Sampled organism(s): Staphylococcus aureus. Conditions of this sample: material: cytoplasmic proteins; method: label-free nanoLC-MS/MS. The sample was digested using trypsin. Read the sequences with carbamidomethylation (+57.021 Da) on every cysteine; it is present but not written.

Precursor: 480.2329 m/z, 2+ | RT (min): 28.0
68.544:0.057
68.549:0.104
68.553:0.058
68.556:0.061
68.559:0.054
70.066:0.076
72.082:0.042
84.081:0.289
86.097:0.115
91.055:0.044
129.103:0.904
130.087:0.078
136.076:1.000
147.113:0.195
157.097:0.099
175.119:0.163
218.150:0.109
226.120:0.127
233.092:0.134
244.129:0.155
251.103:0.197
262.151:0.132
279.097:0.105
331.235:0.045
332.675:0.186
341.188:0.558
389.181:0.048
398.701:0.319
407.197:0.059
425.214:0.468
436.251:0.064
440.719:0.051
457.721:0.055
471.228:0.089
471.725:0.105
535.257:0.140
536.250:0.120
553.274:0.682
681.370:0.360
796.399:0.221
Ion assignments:
  84.081 K-NH3 immonium
  136.076 Y immonium
  175.119 y1
  244.129 internal DK
  251.103 a2
  262.151 y2
  279.097 b2
  332.675 y5-NH3++
  341.188 y5++
  389.181 b3-H2O
  398.701 y6++
  407.197 b3
  425.214 y3
  471.228 parent-H2O++
  471.725 parent-NH3++
  535.257 b4
  536.250 y4-NH3
  553.274 y4
  681.370 y5
  796.399 y6
Proposed sequence: YDKQYSR
Est. probability: 0.99
Elemental formula: C42H62N12O14 | Precursor error: +0.4 ppm | Backbone bonds with an ion: 6 of 6 | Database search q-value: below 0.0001 | Protein: Putative phosphoesterase SAV1015 (SAV1015, Q99V77) | Location: 24-30 | Protein's organism: Staphylococcus aureus | Order taken from the database: none